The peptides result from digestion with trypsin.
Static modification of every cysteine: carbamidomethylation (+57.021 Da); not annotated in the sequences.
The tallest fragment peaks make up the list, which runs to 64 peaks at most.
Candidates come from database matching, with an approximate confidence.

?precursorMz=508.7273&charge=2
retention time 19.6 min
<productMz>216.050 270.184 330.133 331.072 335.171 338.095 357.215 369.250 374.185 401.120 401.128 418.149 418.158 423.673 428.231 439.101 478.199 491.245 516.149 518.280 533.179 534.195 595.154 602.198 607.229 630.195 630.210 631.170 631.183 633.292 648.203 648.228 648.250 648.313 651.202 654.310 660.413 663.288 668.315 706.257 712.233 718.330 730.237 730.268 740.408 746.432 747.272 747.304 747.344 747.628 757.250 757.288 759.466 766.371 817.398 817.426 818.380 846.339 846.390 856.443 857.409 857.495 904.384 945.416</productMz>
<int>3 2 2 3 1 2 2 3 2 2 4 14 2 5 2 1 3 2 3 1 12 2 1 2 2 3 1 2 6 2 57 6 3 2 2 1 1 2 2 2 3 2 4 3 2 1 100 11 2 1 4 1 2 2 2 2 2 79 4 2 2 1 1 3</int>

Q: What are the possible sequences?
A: AVVVDDY[Phospho]R (firm, 99%)

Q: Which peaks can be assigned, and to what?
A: 270.184 [b3]; 369.250 [b4]; 401.120 [y2-NH3]; 418.149 [y2]; 423.673 [y6 2+]; 516.149 [y3-NH3]; 533.179 [y3]; 630.195 [y4-H2O]; 648.203 [y4]; 747.272 [y5]; 846.339 [y6]; 945.416 [y7]

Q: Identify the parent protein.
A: WD repeat-containing protein 55 (WDR55, Q9H6Y2), residues 329 to 336.